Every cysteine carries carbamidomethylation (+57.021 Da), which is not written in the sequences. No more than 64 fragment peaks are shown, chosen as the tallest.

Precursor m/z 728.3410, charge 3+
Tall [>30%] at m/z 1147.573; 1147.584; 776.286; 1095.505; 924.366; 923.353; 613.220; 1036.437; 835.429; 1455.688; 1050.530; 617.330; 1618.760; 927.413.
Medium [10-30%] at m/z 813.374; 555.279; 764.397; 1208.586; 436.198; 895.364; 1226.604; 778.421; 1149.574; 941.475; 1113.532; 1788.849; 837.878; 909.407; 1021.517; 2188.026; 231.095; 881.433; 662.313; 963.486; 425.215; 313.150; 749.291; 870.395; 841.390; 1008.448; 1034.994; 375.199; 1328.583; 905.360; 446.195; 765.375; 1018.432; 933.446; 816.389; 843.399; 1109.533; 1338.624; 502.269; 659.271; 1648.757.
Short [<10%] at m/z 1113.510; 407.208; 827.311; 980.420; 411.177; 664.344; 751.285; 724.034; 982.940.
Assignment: HSASDDYFIPSQAFLEAER (0.99)
Modified residues: none
Formula: C97H139N25O33
Backbone bonds with an ion: 11 of 18
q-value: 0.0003
Source protein: SPARC-like protein 1 (SPARCL1, Q14515)
Taxon: Homo sapiens
Residues whose order the peaks leave open: H1-D5, L15-E16, A17-R19
Annotated peaks: y(3) +AER at 375.199, y(5) +LE at 617.330, y(6) +F at 764.397, y(7) +A at 835.429, y(8) +Q at 963.486, y(9) +S at 1050.530, y(10) +P at 1147.573, y(14)(2+) at 843.399, b(6) at 613.220, b(7) +Y at 776.286, b(8) +F at 923.353, b(9) +I at 1036.437, b(9)-H2O at 1018.432, a(8) at 895.364, a(9) at 1008.448, internal PSQ at 313.150

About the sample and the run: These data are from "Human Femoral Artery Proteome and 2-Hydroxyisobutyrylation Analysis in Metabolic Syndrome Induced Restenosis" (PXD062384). Organism: Homo sapiens. Proteins were subjected to digestion with trypsin. The instrument in this experiment was timsTOF Pro. The software merged each recognised isotope cluster into one peak at charge 1.